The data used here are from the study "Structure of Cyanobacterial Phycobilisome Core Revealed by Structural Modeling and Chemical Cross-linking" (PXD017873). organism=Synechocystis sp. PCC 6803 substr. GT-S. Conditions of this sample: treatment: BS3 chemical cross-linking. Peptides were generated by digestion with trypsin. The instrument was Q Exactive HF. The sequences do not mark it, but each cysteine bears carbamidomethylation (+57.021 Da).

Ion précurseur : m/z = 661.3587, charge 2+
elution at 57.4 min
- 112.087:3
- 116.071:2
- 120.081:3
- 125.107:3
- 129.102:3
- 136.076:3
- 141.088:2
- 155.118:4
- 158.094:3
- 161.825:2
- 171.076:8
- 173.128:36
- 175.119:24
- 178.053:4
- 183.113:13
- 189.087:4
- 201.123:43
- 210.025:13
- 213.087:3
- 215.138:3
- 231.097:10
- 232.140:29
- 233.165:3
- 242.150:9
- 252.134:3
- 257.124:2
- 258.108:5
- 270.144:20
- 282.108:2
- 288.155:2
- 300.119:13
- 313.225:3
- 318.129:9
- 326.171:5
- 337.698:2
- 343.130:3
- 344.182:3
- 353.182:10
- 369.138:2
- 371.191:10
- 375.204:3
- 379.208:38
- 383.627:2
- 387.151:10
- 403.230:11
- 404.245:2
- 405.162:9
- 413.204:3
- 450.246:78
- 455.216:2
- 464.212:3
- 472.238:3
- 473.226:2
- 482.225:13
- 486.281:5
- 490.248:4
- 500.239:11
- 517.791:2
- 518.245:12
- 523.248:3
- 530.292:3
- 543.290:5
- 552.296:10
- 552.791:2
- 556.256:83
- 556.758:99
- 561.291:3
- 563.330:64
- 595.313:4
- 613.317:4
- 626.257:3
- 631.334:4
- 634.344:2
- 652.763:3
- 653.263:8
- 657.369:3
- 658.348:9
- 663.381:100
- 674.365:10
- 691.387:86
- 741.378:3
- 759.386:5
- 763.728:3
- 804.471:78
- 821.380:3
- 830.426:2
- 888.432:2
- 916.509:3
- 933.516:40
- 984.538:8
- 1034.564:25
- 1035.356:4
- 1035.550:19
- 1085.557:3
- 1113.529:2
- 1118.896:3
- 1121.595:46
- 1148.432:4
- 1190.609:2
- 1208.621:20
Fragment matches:
immonium R-NH3	112.087
immonium F	120.081
y1-NH3+	158.094
int ST-H2O	171.076
a2+	173.128
y1+	175.119
b2-H2O+	183.113
int ST	189.087
b2+	201.123
int TE-H2O	213.087
int TE	231.097
y2+	232.140
int LQ	242.150
b3-H2O+	270.144
b3+	288.155
int STE-H2O	300.119
int STE	318.129
int TEL-H2O	326.171
int TEL	344.182
b4-H2O+	371.191
y3+	379.208
int SSTE	405.162
y4+	450.246
int TELQ	472.238
a5+	490.248
b5-H2O+	500.239
b5+	518.245
y10-H2O++	552.296
y10-NH3++	552.791
y5+	563.330
b6-H2O+	613.317
b6+	631.334
y6-NH3+	674.365
y6+	691.387
b7-H2O+	741.378
b7+	759.386
y7+	804.471
y8+	933.516
y9+	1034.564
y10+	1121.595
y11-H2O+	1190.609
y11+	1208.621
Matches:
  LSSTELQIAFGR | secure, 99%
Calculated mass: 1320.7038 Da
Share of listed intensity explained: 61%
Cleavages seen: 11 of 11
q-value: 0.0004
Protein match: C-phycocyanin alpha subunit (cpcA, Q54715)
Organism: Synechocystis sp.
Observed mass: 1320.703 Da
Termini: one end was not made by the enzyme
Order taken from the database: none